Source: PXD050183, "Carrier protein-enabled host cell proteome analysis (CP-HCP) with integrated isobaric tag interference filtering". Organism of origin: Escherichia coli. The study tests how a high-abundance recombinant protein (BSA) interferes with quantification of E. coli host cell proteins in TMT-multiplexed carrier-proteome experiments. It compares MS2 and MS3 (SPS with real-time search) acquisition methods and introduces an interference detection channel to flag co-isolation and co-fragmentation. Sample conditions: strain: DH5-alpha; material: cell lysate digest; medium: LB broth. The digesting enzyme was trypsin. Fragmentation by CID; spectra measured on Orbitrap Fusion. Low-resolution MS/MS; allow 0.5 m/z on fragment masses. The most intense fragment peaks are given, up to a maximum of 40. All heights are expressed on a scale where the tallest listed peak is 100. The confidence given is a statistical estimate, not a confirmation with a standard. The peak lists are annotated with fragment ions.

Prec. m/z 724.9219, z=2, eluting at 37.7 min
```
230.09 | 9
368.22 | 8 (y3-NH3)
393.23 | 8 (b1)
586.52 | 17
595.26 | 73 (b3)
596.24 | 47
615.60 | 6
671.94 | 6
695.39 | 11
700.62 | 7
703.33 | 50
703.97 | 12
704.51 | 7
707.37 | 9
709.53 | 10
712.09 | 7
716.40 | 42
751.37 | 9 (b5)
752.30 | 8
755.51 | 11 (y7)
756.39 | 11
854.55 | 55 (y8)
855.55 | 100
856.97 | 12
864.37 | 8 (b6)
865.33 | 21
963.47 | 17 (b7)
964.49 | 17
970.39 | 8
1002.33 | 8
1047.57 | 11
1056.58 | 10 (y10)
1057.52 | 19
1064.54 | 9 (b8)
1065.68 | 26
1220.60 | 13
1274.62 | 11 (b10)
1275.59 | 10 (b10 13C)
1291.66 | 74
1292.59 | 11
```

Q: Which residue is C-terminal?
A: Arginine [R].

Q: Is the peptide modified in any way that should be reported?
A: Yes, list a TMT 6/10/11-plex tag on the N-terminus.

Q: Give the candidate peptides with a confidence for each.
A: (tmt)-YSDVGLVTPLR
Confidence: 0.99

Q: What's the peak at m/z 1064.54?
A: m/z 1064.54 is assigned as b8, that is, the first 8 residues (YSDVGLVT), charge 1+.

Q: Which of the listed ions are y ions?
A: y7, y8 and y10.